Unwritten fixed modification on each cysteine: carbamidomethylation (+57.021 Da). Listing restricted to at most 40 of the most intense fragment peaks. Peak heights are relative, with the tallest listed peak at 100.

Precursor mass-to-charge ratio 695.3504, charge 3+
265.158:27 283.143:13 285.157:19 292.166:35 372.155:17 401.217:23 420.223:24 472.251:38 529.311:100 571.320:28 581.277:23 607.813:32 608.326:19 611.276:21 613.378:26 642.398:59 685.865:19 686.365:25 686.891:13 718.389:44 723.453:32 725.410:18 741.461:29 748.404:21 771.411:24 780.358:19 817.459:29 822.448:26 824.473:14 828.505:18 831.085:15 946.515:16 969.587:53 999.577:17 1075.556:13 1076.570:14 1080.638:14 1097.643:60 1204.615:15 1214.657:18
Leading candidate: ADANPAATTSGGAGNSVLPGLSR [very likely, 90%]
Modified residues: none | Formula: C85H142N28O33 | Calculated mass: 2083.0294 Da | Bonds covered: 7 of 22 | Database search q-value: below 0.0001 | Taxon: Myxococcus xanthus | Order taken from the database: A1-N4, P5-A7, T8-A13, G14-N15, P19-R23
Peak annotations:
529.311,y5
265.158,y5(2+)
642.398,y6
741.461,y7
828.505,y8
999.577,y10
372.155,b4
611.276,b7
723.453,y7-H2O
283.143,ANP internal

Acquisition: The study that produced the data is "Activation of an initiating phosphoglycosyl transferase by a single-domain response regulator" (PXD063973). The specimen is from Myxococcus xanthus DK 1622. Experimental condition: strain: DK1622 background; material: cells. Digestion was done with trypsin. Spectra were acquired by HCD fragmentation; the instrument was Orbitrap Exploris 480.